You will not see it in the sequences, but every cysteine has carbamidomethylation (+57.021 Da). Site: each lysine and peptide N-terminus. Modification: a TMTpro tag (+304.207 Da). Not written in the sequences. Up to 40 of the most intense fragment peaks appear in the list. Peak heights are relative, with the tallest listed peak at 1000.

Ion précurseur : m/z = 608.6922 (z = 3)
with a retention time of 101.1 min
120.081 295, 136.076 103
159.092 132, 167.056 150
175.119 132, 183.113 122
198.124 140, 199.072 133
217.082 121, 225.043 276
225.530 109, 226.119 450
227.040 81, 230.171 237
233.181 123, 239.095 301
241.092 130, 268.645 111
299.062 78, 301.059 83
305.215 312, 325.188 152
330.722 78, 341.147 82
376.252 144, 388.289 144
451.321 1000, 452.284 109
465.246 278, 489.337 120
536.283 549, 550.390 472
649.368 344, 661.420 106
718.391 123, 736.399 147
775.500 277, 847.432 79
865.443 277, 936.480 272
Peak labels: {"y1": 451.321, "y2": 550.390, "y4": 775.500, "b1": 465.246, "b2": 536.283, "b3": 649.368, "b4": 736.399, "b5": 865.443, "b6": 936.480, "y3-NH3": 661.420, "b4-H2O": 718.391, "b5-H2O": 847.432, "int. PQ-CO": 198.124, "int. SE-H2O": 199.072, "int. SE": 217.082, "int. PQ": 226.119, "int. PQV": 325.188, "cleaved tag": 305.215}
Best match: CALSEALPQVK
Confidence: 0.99
Modified residues: only the fixed ones
Elemental formula: C68[13C]14H140N16[15N]4O23S
Monoisotopic mass: 1823.0472 Da
Precursor error: +4.1 ppm
Intensity explained: 62%
Observed mass: 1823.055 Da
Order not fixed by the main ion series: P8-Q9

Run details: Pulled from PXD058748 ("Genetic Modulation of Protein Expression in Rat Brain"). The sample was sourced from Rattus norvegicus. Recorded for this sample: material: whole brain. Proteolysis was carried out with trypsin. Data were collected with HCD fragmentation on Orbitrap Fusion.